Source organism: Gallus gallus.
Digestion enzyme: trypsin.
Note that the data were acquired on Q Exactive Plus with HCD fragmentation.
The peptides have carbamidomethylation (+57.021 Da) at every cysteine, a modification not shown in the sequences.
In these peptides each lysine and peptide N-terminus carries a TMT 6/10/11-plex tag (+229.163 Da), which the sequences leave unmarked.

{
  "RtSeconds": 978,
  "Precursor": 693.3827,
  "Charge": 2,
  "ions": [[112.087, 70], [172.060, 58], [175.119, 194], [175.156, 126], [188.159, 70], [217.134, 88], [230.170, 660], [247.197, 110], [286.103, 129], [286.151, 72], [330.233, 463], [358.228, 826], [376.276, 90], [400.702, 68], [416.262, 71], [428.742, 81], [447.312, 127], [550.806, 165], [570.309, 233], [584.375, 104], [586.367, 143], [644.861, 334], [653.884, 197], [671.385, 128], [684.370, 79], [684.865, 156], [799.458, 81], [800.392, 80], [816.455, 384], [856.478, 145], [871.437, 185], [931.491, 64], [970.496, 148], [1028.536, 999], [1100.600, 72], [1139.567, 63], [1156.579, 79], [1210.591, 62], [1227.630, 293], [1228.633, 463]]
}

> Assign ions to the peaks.
y1 = 175.119 | y4 = 416.262 | y6 = 586.367 | y8 = 816.455 | y9 = 931.491 | y10 = 1028.536 | b1 = 358.228 | b3 = 570.309 | b5 = 800.392 | b6 = 871.437 | b7 = 970.496 | y3-NH3 = 286.151 | a1 = 330.233 | p-H2O^2 = 684.370 | p-NH3^2 = 684.865 | Imm-R-NH3 = 112.087 | intact tag = 230.170

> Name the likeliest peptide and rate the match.
#1 QPDTEAVLAGR, probability 99%

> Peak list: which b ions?
b1, b3, b5, b6 and b7.

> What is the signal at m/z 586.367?
The ion observed at m/z 586.367 is y6. It represents the last 6 residues (AVLAGR), charge 1+.

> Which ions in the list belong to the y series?
y1, y4, y6, y8, y9 and y10.

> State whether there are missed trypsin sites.
It has none.